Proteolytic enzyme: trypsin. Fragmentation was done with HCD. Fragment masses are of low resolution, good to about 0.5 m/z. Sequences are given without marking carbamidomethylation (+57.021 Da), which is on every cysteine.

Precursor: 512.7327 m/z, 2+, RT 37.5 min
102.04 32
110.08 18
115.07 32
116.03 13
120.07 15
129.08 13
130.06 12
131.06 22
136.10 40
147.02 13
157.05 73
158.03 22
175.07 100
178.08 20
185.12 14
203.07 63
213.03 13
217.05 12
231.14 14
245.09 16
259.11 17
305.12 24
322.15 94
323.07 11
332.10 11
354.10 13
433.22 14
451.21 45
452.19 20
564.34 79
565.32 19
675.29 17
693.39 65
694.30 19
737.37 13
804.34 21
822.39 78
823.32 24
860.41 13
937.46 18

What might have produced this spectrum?
SDEELEFR
ID confidence: 0.99

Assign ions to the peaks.
322.15	y2
451.21	y3
564.34	y4
693.39	y5
822.39	y6
937.46	y7
203.07	b2
332.10	b3
157.05	y1-H2O
305.12	y2-NH3
433.22	y3-H2O
804.34	y6-H2O
185.12	b2-H2O
175.07	y1 or a2
675.29	a6 or y5-H2O
120.07	immonium F
565.32	y4 iso1
694.30	y5 iso1
823.32	y6 iso1

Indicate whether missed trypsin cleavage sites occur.
The peptide contains none.

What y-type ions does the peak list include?
y2, y3, y4, y5, y6 and y7.

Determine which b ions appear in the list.
b2 and b3.